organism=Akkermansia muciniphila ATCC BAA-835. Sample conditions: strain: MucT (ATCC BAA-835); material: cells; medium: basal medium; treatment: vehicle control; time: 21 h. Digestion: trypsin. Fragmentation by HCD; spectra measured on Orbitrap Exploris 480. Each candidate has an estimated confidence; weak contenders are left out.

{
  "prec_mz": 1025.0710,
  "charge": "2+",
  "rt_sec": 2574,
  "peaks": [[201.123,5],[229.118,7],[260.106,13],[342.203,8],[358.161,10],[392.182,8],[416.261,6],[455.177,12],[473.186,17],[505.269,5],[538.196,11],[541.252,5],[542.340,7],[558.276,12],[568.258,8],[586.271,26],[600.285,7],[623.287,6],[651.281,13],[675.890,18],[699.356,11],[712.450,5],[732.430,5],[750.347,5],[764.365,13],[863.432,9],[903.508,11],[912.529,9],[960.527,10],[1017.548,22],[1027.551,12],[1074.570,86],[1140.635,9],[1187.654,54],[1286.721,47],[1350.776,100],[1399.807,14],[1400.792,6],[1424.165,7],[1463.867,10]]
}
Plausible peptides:
* EVEDLLPLLDAEAVAARPK | confident, 99%
Error: +5.9 ppm
Explained intensity: 46%
Bonds covered: 10 of 18
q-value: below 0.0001
Protein: Transcription termination/antitermination protein NusG (nusG, B2UQY7)
Precursor neutral mass: 2048.127 Da
Matched peaks: [(201.123, "a2"), (229.118, "b2"), (342.203, "int(DLL)"), (358.161, "b3"), (455.177, "b4-18"), (473.186, "b4"), (505.269, "y10-18^2"), (542.340, "y5"), (558.276, "a5"), (568.258, "b5-18"), (586.271, "b5"), (675.890, "y13^2"), (699.356, "b6"), (712.450, "y7"), (732.430, "y14^2"), (912.529, "y9"), (1027.551, "y10"), (1140.635, "y11"), (1350.776, "y13"), (1463.867, "y14")]
Probable co-eluting peptide: MQYDLIVIGGGPAGYVGAIR, 2+, precursor 1025.54. Ions: b2 260.106, y4 416.261, b4 538.196, b5 651.281, b6 764.365, b7 863.432, y9 903.508, y10 960.527, y11 1017.548, y12 1074.570, y13 1187.654, y14 1286.721, y15 1399.807